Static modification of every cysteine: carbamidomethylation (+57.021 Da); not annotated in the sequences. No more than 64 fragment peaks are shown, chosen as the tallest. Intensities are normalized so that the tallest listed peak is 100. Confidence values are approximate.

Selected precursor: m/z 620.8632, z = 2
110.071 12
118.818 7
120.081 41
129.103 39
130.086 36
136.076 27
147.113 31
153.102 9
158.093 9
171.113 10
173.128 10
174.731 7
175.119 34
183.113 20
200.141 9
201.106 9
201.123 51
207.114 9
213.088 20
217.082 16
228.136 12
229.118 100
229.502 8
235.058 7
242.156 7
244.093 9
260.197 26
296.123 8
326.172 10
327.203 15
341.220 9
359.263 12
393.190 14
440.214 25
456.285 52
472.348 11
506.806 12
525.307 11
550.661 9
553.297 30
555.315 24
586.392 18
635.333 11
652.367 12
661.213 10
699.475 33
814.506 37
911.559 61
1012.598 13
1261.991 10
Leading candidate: LDTPDINIVLK
Confidence: firm, 99%
Chemical formula: C56H97N13O18; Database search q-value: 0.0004; Source protein: NK-tumor recognition protein (NKTR, P30414); Residues: 1153-1163; Observed mass: 1239.712 Da; Residues whose order the peaks leave open: L1-D2
Fragment matches:
147.113,y1 +K
260.197,y2 +L
359.263,y3 +V
472.348,y4 +I
586.392,y5 +N
699.475,y6 +I
814.506,y7 +D
911.559,y8 +P
456.285,y8^2
1012.598,y9 +T
506.806,y9^2
229.118,b2 +LD
129.103,y1-H2O
130.086,y1-NH3
555.315,y10-H2O^2
201.123,a2
200.141,int. IN-CO
213.088,int. PD
217.082,int. DT
228.136,int. IN
326.172,int. PDI
327.203,int. NIV
341.220,int. INI
440.214,int. PDIN
553.297,int. PDINI
652.367,int. PDINIV

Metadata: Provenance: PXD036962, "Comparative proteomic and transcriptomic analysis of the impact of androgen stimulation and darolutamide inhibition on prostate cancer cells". The sample under study is from Homo sapiens. Sample details: strain: VCaP; material: prostate cancer cell line. Proteins were subjected to digestion with trypsin. Acquisition details: instrument Q Exactive Plus, fragmentation HCD.